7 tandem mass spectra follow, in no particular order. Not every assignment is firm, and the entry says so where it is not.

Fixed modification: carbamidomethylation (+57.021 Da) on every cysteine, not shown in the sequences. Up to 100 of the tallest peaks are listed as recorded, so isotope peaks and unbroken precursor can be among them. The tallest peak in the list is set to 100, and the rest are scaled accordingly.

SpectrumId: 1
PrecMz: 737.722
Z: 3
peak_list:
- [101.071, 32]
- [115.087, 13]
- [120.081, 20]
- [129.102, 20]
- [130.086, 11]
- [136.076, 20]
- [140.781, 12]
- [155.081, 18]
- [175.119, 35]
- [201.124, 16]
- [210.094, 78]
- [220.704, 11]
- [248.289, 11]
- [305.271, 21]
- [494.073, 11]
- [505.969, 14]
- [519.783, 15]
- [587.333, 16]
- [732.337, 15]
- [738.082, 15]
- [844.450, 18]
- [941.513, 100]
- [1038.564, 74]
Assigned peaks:
mz,ion
175.119,y1
587.333,y5
844.450,y8
941.513,y9
1038.564,y10
519.783,y10(2+)
732.337,b8
155.081,int. GP
201.124,int. LS
101.071,immonium Q
136.076,immonium Y
Best hit: GGGPTYQAILSQPPGTVNGQIR
Confidence in the match: strong
Matched intensity: 60%
Organism: Cupriavidus necator
Measured neutral mass: 2210.144 Da

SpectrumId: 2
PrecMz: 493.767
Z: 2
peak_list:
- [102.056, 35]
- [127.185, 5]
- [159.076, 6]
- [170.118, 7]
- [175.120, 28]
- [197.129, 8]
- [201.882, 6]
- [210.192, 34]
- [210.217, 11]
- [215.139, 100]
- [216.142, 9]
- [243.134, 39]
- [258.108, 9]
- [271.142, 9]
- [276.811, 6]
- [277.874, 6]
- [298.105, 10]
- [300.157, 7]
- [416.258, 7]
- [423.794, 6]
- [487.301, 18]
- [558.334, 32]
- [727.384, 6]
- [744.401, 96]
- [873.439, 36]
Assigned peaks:
mz,ion
175.120,y1
416.258,y3
487.301,y4
558.334,y5
744.401,y7
873.439,y8
243.134,b2
300.157,b3
727.384,y7-NH3
215.139,a2
258.108,int. GEA
271.142,int. AAQ
102.056,immonium E
216.142,a2 iso1
Best hit: LEGEAAQLR
Confidence in the match: very strong
Matched intensity: 80%
Organism: Cupriavidus necator
Measured neutral mass: 985.519 Da

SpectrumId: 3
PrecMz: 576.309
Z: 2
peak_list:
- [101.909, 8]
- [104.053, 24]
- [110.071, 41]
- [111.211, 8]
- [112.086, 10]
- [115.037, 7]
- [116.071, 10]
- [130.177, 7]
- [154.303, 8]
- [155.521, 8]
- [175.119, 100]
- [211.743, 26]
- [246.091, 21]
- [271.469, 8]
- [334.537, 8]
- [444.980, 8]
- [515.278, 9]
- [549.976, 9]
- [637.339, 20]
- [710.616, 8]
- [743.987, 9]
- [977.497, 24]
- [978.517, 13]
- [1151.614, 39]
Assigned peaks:
mz,ion
175.119,y1
637.339,y5
246.091,b2
515.278,b4
977.497,b8
1151.614,precursor
104.053,immonium M
110.071,immonium H
112.086,immonium R-NH3
Best hit: MNLRPLHDR
Confidence in the match: strong
Matched intensity: 66%
Organism: Cupriavidus necator
Measured neutral mass: 1150.603 Da

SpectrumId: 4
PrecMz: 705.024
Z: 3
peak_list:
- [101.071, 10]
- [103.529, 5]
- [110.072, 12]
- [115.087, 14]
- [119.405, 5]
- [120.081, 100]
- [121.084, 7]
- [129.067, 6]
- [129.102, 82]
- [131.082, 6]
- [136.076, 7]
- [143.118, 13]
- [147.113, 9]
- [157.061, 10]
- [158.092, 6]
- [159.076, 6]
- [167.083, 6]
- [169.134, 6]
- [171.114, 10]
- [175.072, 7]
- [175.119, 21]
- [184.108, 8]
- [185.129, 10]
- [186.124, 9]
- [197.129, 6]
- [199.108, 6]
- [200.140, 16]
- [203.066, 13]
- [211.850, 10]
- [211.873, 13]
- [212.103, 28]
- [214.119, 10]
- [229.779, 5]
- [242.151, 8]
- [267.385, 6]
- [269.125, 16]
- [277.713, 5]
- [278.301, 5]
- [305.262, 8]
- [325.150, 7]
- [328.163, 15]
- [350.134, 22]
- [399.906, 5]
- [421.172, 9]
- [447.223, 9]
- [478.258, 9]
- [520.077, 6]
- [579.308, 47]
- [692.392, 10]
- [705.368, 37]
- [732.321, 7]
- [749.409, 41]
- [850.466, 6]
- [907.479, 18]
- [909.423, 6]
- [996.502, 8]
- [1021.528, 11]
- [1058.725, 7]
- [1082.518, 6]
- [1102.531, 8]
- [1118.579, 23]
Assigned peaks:
mz,ion
175.119,y1
478.258,y4
579.308,y5
692.392,y6
749.409,y7
850.466,y8
907.479,y9
1021.528,y10
1118.579,y11
203.066,b2
350.134,b3
421.172,b4
158.092,y1-NH3
175.072,a2
131.082,int. GT-CO
143.118,int. GI-CO
159.076,int. GT
171.114,int. GI
184.108,int. PN-CO
199.108,int. PT
200.140,int. AK
212.103,int. PN
269.125,int. PNG
447.223,int. PTFT
120.081,immonium F
121.084,immonium F iso1
Best hit: SDFAKPTFTPNGTGITTTTR
Confidence in the match: very strong
Matched intensity: 55%
Organism: Cupriavidus necator
Measured neutral mass: 2112.050 Da

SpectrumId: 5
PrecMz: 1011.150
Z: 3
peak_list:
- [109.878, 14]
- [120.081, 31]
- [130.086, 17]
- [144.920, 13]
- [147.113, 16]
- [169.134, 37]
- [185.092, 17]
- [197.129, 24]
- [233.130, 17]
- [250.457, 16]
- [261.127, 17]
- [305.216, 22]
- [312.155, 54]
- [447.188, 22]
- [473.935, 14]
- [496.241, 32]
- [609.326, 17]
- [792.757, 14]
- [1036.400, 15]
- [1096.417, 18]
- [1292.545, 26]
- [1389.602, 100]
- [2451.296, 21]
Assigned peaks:
mz,ion
147.113,y1
1096.417,y10
1292.545,y12
1389.602,y13
261.127,b2
447.188,b4
130.086,y1-NH3
197.129,b2-CH4SO
312.155,b3-CH4SO
233.130,a2
185.092,int. PS
496.241,int. PSPVD
609.326,int. PSPVDI
120.081,immonium F
Best hit: M(ox)LDAVIDFLPSPVDIPPVTGTDEDDSEK
Confidence in the match: weak
Measured neutral mass: 3030.428 Da

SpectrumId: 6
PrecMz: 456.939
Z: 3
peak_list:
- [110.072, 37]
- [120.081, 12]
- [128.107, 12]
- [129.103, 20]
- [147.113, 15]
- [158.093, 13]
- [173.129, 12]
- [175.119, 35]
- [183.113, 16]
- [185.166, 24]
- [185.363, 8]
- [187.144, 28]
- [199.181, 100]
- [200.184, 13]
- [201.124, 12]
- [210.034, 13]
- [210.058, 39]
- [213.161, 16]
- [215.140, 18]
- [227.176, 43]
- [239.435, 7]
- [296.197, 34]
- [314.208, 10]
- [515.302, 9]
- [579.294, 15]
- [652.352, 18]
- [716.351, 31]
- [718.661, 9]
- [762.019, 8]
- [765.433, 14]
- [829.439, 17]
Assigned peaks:
mz,ion
175.119,y1
579.294,y4
716.351,y5
829.439,y6
227.176,b2
158.093,y1-NH3
652.352,y5-CH4SO
199.181,a2
173.129,int. VT-CO
183.113,int. VT-H2O
185.166,int. LV-CO
187.144,int. TL-CO
201.124,int. VT
213.161,int. LV
215.140,int. TL
296.197,int. LVT-H2O
314.208,int. LVT
110.072,immonium H
200.184,a2 iso1
Best hit: ILVTLLHEM(ox)KR
Confidence in the match: very strong
Matched intensity: 75%
Organism: Cupriavidus necator
Measured neutral mass: 1367.795 Da

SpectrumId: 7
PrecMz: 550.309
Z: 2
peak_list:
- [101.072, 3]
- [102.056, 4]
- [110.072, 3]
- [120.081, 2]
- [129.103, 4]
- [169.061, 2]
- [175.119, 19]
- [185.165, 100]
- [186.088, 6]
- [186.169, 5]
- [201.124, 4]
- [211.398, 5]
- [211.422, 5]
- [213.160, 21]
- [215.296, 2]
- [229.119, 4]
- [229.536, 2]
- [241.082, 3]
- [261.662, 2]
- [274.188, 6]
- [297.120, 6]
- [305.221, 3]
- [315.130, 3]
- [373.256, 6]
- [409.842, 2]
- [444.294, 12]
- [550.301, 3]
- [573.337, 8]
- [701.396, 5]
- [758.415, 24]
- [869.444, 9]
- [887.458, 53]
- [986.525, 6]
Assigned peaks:
mz,ion
175.119,y1
274.188,y2
373.256,y3
444.294,y4
573.337,y5
701.396,y6
758.415,y7
887.458,y8
986.525,y9
213.160,b2
869.444,y8-H2O
185.165,a2
186.088,int. GQ
201.124,int. VE-CO
229.119,int. VE
297.120,int. EGQ-H2O
315.130,int. EGQ
101.072,immonium Q
102.056,immonium E
186.169,a2 iso1
Best hit: LVEGQEAVVR
Confidence in the match: very strong
Matched intensity: 89%
Organism: Cupriavidus necator
Measured neutral mass: 1098.603 Da

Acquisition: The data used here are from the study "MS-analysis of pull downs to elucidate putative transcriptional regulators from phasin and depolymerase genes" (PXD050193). The sample is from Cupriavidus necator H16. Digestion protease: trypsin. Spectra from Q Exactive HF. Fragments with a clear isotope pattern were recalculated as singly charged ions.